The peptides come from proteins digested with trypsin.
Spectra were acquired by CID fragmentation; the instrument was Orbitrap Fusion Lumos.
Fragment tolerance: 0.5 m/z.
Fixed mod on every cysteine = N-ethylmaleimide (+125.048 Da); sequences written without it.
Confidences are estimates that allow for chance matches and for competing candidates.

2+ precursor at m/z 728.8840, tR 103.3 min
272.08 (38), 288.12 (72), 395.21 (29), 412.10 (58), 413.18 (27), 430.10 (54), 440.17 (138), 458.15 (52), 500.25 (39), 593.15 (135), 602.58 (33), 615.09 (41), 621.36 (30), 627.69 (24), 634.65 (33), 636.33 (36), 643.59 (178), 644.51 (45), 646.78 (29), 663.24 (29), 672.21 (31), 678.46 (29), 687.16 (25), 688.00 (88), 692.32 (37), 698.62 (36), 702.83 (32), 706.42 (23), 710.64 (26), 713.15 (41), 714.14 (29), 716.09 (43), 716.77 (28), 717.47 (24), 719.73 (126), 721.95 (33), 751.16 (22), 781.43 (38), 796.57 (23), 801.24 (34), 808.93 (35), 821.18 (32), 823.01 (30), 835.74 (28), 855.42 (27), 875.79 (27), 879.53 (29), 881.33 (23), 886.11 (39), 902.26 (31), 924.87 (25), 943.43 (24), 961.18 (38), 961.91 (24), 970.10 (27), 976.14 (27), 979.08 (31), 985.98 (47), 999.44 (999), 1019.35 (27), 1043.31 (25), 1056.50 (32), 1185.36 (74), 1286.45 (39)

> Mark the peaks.
b3 = 272.08; a4 = 430.10; b4-H2O = 440.17; b4 = 458.15; y9^2+ = 593.15; y10^2+ = 643.59; y5 = 688.00; precursor-H2O^2+ = 719.73; y6 = 801.24; y7 = 902.26; y8 = 999.44; y9 = 1185.36; y10 = 1286.45

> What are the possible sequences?
AVTWPTICALTR
Chance of being right: 99%